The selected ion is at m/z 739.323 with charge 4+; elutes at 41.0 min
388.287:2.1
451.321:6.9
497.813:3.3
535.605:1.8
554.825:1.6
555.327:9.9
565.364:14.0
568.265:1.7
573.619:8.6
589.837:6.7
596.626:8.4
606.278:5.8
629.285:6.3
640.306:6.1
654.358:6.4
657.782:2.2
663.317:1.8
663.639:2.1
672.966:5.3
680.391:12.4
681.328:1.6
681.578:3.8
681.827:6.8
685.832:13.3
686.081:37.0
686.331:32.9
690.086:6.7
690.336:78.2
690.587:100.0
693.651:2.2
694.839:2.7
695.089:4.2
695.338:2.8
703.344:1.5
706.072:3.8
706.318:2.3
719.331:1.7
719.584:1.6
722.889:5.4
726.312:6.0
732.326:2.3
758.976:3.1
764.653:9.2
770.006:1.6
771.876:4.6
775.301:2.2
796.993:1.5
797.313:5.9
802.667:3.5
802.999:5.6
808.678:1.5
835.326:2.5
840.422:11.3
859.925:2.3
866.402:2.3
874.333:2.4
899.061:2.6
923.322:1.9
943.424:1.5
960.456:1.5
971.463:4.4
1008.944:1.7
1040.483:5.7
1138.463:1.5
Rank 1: [TMTpro]-QK[TMTpro]EDS[Phospho]EHC[Carbamidomethyl]NS[Phospho]MC[Carbamidomethyl]DNK[TMTpro] [secure]
Elemental formula: C94[13C]21H189N27[15N]6O46P2S3; Theoretical neutral mass: 2953.2628 Da; Explained intensity: 27%; Bonds covered: 11 of 14; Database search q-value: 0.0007; Protein match: Protein phosphatase PPM12, putative (PF3D7_0704800, Q8IC22); Location: 1054-1068; Neutral mass: 2953.263 Da; Residues whose order the peaks leave open: Q1-E3, S5-E6
Explained peaks:
388.287:2.1 ?
451.321:6.9 y1
497.813:3.3 b3^2
535.605:1.8 ?
554.825:1.6 ?
555.327:9.9 b4^2
565.364:14.0 y2
568.265:1.7 b8^3
573.619:8.6 ?
589.837:6.7 b5-H3PO4^2
596.626:8.4 ?
606.278:5.8 b9^3
629.285:6.3 ?
640.306:6.1 ?
654.358:6.4 b6-H3PO4^2
657.782:2.2 y8-H3PO4^2
663.317:1.8 ?
663.639:2.1 ?
672.966:5.3 ?
680.391:12.4 y3
681.328:1.6 ?
681.578:3.8 ?
681.827:6.8 ?
685.832:13.3 ?
686.081:37.0 ?
686.331:32.9 ?
690.086:6.7 ?
690.336:78.2 ?
690.587:100.0 ?
693.651:2.2 ?
694.839:2.7 b6-NH3^2
695.089:4.2 ?
695.338:2.8 b6-NH3^2 isotope
703.344:1.5 b6^2
706.072:3.8 ?
706.318:2.3 ?
719.331:1.7 ?
719.584:1.6 ?
722.889:5.4 b7-H3PO4^2
726.312:6.0 y9-H3PO4^2
732.326:2.3 ?
758.976:3.1 b12^3
764.653:9.2 ?
770.006:1.6 ?
771.876:4.6 b7^2
775.301:2.2 y9^2
796.993:1.5 ?
797.313:5.9 b13^3
802.667:3.5 ?
802.999:5.6 ?
808.678:1.5 ?
835.326:2.5 b14^3
840.422:11.3 y4
859.925:2.3 b9-H3PO4^2
866.402:2.3 ?
874.333:2.4 y11-H3PO4^2
899.061:2.6 ?
923.322:1.9 y11^2
943.424:1.5 b10-H3PO4^2
960.456:1.5 ?
971.463:4.4 y5
1008.944:1.7 b11-H3PO4^2
1040.483:5.7 y6-H3PO4
1138.463:1.5 y6

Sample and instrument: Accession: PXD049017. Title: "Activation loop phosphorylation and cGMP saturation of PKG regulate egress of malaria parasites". The sample derives from Plasmodium falciparum 3D7. The sample: strain: 3D7; material: schizonts; treatment: compound 2 for 2 h then washout for 15 min; extract: phosphopeptides (SMOAC TiO2 and Fe-NTA), high pH reversed-phase fraction; tmt mix: PKG-GFP control, pkg T695A and pkg T695E lines (rapamycin treated), 3 biological x 2 technical replicates; fraction: 4. Proteolysis was carried out with trypsin. The fragmentation method was CID, and the measurements were made on Orbitrap Eclipse.